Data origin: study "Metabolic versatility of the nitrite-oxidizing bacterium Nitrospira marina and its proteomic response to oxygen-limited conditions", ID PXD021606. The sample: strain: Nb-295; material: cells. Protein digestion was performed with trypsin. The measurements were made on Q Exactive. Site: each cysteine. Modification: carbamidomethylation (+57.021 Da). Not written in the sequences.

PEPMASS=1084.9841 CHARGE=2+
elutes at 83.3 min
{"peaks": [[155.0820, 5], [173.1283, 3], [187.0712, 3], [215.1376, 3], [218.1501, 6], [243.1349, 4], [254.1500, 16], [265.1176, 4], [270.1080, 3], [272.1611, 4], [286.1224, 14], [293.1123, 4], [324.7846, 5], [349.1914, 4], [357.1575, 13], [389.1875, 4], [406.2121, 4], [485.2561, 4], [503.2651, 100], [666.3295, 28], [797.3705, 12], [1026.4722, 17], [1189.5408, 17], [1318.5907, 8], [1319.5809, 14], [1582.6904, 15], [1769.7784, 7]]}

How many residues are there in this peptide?
The peptide is 19 residues long.

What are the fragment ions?
- y(2) +AK, 218.1501
- y(3) +M, 349.1914
- y(4) +G, 406.2121
- y(5) +P, 503.2651
- y(6) +Y, 666.3295
- y(7) +M, 797.3705
- y(9) +TQ, 1026.4722
- y(10) +Y, 1189.5408
- y(11) +E, 1318.5907
- y(13) +TY, 1582.6904
- b(3) +SAI, 272.1611
- y(4)-NH3, 389.1875
- b(3)-H2O, 254.1500
- int(PG), 155.0820
- int(EG), 187.0712
- int(IE-CO), 215.1376
- int(IE), 243.1349
- int(TY), 265.1176
- int(PGM), 286.1224
- int(YE), 293.1123
- int(PGMA), 357.1575

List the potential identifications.
1) SAIEGETYEYTQMYPGMAK - secure

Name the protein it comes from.
Rubrerythrin (rbr, A0A0K2GJA4, Nitrospira moscoviensis), residues 86 to 104; number of other genes with the same peptide: 2.